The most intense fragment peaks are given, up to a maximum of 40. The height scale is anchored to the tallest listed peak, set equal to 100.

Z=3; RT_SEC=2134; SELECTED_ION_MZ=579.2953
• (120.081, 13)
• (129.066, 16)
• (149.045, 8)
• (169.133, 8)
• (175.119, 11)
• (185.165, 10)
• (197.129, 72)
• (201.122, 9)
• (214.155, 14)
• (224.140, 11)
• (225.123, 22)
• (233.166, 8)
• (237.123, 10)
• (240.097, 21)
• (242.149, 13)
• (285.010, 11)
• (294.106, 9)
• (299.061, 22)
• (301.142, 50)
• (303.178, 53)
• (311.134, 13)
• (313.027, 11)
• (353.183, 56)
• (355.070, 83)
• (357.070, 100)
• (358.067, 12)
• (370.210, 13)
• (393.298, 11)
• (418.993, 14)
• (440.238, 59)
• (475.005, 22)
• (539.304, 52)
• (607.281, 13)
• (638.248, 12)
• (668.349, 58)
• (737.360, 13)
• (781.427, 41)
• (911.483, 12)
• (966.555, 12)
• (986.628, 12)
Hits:
- QLQQQQ[Deamidated]AELEVHQR (confidence 35%)
- QLQQQ[Deamidated]QAELEVHQR (confidence 35%)
- QLQQ[Deamidated]QQAELEVHQR (confidence 25%)
Protein match: Aryl hydrocarbon receptor nuclear translocator 2 (ARNT2, Q9HBZ2)
Organism: Homo sapiens
Observed mass: 1734.864 Da
Fragment matches for the leading candidate: 175.119: y1, 303.178: y2, 440.238: y3, 539.304: y4, 668.349: y5, 781.427: y6, 242.149: b2, 370.210: b3, 224.140: b2-H2O, 225.123: b2-NH3, 353.183: b3-NH3, 737.360: b6-H2O, 214.155: a2

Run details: The sample derives from Homo sapiens. Proteins were subjected to digestion with trypsin. The spectra were recorded with HCD fragmentation.